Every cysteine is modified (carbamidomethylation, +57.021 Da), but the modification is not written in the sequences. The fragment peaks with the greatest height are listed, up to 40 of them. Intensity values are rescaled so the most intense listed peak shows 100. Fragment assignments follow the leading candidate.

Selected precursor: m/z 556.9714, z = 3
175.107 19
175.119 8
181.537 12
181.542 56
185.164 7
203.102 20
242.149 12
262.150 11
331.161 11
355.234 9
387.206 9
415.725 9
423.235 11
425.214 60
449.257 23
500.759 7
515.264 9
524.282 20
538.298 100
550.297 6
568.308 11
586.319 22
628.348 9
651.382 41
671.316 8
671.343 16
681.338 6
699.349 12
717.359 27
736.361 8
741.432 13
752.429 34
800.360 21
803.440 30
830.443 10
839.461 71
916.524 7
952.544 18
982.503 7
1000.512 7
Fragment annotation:
mz,ion
175.119,y(1)
262.150,y(2)
425.214,y(3)
538.298,y(4)
651.382,y(5)
752.429,y(6)
839.461,y(7)
952.544,y(8)
203.102,b(2)
331.161,b(4)
586.319,b(7)
717.359,b(8)
830.443,b(9)
568.308,b(7)-H2O
699.349,b(8)-H2O
1000.512,b(11)-H2O
175.107,a(2)
242.149,internal GAI
387.206,internal IAAM
Top hit: TTGAIAAMLSTILYSR [confident]
Molecular formula: C73H125N19O23S
Calculated monoisotopic mass: 1667.8916 Da
Error: +0.4 ppm
Share of listed intensity explained: 63%
From protein: Proteasome subunit beta type-1 (PSMB1, P20618)
Protein positions: 112-127
Measured neutral mass: 1667.892 Da
Termini: one end was not made by the enzyme
Order not shown by the fragments: G3-A4, I5-A7

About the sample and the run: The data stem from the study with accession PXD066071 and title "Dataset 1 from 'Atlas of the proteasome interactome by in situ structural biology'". This one is from Homo sapiens. Sample conditions: treatment: in situ SDA crosslinking with UV; fraction: SEC fraction 7. Peptides were produced with trypsin as the protease. The instrument in this experiment was Orbitrap Eclipse.